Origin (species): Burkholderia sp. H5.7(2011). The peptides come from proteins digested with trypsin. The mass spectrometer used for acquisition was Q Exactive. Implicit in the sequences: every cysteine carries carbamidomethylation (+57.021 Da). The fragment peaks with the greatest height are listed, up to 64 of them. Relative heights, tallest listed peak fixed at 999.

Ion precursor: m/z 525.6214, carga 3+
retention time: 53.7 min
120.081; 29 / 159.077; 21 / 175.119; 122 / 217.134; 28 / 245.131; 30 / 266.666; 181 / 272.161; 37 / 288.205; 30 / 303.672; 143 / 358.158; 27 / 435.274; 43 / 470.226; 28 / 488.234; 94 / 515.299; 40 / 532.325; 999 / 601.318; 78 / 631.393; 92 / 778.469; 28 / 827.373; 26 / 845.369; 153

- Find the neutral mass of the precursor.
  That works out to 1573.842 Da: (m/z − 1.00728) × 3.

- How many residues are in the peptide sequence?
  Residue count: 14.

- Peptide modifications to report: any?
  No modification to report.

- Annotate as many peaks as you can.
  y1 +R	175.12
y2 +I	288.21
y3 +F	435.27
y4 +P	532.33
y4 2+	266.67
y5 +V	631.39
b2 +TG	159.08
b3 +L	272.16
b5 +TD	488.23
b6 +I	601.32
y4-NH3	515.30
b5-H2O	470.23
b8-H2O	827.37
PF-CO internal	217.13
PF internal	245.13
DIE internal	358.16
imm(F)	120.08

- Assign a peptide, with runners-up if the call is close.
  TGLTDIEDVVPFIR (0.99)